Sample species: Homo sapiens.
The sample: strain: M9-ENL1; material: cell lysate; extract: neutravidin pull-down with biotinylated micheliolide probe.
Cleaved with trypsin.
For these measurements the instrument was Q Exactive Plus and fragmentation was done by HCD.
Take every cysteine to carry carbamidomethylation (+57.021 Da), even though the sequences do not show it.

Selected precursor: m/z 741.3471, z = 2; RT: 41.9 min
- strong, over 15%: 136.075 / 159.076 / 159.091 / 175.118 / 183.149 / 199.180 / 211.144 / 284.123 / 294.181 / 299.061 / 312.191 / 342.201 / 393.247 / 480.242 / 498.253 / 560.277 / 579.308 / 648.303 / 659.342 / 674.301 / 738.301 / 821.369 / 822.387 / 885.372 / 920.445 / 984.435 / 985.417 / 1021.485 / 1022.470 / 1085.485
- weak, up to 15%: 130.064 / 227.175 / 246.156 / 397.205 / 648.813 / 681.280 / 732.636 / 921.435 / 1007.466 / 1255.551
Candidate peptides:
1. DAPITVFGCM(+15.99)QAR (near certain)
Modified residues: oxidation on M10; Calculated mass: 1480.6803 Da; Share of listed intensity explained: 60%; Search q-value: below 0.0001; Stretches of unproven order: D1-P3, C9-Q11
Marked peaks: 885.372 y7 | 1085.485 y9 | 821.369 y7-CH4SO | 738.301 y6 | 284.123 b3 | 1021.485 y9-CH4SO | 294.181 int. PIT-H2O | 984.435 y8 | 312.191 int. PIT | 674.301 y6-CH4SO | 920.445 y8-CH4SO | 480.242 b5-H2O | 579.308 b6-H2O | 175.118 y1 | 159.076 a2 | 498.253 b5 | 397.205 b4 | 246.156 y2 | 681.280 y5